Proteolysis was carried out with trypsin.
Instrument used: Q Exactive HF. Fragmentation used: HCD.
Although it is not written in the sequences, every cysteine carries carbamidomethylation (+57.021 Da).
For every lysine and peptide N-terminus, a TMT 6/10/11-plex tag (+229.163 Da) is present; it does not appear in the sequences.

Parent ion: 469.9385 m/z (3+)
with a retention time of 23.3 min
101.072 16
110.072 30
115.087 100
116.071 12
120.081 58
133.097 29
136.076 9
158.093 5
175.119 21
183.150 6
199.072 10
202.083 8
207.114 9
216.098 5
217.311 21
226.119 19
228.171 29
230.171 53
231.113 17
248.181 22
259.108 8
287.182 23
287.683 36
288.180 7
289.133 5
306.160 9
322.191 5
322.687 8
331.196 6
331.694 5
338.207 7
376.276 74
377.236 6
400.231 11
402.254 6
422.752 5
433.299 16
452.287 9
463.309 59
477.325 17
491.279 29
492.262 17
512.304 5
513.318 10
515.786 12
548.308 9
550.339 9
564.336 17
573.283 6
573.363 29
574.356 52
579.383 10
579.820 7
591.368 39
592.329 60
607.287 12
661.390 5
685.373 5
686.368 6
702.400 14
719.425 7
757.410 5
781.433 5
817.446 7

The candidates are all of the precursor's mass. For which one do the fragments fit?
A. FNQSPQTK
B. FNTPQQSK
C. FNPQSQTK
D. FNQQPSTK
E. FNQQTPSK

Answer: B (FNTPQQSK).

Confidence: 0.99
Interpreted peaks: 376.28 -> y1; 592.33 -> b3; 463.31 -> y2; 120.08 -> immonium F; 230.17 -> cleaved tag; 591.37 -> y3; 491.28 -> b2; 287.18 -> y3-18^2; 564.34 -> a3; 101.07 -> immonium Q; 702.40 -> y4-17; 400.23 -> y5-17^2; 719.43 -> y4; 817.45 -> b5; 377.24 -> b1